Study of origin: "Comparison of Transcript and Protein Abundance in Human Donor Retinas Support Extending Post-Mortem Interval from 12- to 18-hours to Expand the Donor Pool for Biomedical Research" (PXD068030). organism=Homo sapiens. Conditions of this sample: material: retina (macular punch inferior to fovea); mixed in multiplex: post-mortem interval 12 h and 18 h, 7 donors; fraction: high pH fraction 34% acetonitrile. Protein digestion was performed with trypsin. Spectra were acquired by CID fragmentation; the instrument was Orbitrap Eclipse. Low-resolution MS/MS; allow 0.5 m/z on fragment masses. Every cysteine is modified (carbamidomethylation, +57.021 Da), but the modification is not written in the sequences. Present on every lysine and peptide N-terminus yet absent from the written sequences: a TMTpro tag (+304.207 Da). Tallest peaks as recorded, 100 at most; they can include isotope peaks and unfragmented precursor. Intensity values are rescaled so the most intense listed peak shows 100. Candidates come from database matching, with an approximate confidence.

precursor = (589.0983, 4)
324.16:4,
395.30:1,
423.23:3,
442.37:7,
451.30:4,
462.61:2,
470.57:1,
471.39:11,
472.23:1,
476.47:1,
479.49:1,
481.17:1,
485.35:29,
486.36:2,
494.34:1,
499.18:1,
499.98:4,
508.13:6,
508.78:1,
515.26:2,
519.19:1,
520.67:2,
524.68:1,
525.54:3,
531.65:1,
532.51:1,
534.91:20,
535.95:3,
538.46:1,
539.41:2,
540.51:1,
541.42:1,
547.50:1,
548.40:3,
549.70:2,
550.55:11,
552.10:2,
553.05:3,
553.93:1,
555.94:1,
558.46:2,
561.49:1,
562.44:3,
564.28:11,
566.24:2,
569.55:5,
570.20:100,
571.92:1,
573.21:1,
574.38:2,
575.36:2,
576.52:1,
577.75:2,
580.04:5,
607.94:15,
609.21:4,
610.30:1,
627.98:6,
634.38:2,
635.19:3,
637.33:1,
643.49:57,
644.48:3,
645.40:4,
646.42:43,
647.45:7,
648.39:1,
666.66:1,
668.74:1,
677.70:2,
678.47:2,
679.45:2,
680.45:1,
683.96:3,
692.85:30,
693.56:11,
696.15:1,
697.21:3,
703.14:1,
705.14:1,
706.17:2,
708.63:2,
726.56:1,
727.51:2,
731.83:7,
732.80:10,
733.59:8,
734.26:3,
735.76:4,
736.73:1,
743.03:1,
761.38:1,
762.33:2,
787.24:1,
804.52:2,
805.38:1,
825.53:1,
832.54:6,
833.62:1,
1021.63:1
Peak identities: y1 = 451.30, b5++ = 485.35, b6++ = 534.91, y4++ = 550.55, b7++ or y9+++ = 570.20, y5++ = 607.94, b8++ = 627.98, y6++ = 643.49, b3 = 646.42, b3 iso1 = 647.45, b9++ = 678.47, y7++ = 692.85, b4 = 832.54, b4 iso1 = 833.62
Likeliest peptide: ILDWHVAN(+0.98)TDKK
Confidence: 98%
Next best: none close
Modified residues: deamidation on N8
Formula: C89[13C]21H176N20[15N]6O29
Mass error: +0.8 ppm
Share of listed intensity explained: 61%
Bonds covered: 8 of 11
Order taken from the database: I1-D3, D10-K11